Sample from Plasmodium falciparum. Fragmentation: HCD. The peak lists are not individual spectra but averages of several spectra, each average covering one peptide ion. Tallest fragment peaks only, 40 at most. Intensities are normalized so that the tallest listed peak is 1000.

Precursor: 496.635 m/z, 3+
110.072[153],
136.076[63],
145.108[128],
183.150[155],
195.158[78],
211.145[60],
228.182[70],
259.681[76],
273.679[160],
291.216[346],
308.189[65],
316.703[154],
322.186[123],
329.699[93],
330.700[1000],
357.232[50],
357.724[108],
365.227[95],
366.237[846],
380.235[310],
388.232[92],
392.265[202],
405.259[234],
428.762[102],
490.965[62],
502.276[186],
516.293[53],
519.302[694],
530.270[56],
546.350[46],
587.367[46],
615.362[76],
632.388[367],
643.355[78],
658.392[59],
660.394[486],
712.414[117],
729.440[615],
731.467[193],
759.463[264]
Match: [+144.1021]-K[+144.1021]ENVPLNNK[+144.1021]
Match probability: 99%
Formula: C57[13C]9H114N17[15N]3O18; Cleavages seen: 7 of 8; Residues the ladder does not order: K1-E2
Peaks accounted for:
mz,ion
145.108,intact tag
183.150,int. PL-28
211.145,int. PL
273.679,b2^2
291.216,y1
322.186,b3-17^2
330.700,b3^2
365.227,y5^2
380.235,b4^2
388.232,y2-17
405.259,y2
428.762,b5^2
490.965,precursor-17^3
502.276,y3-17
519.302,y3
546.350,b2
615.362,y4-17
632.388,y4
660.394,b3
712.414,y5-17
729.440,y5
731.467,a4
759.463,b4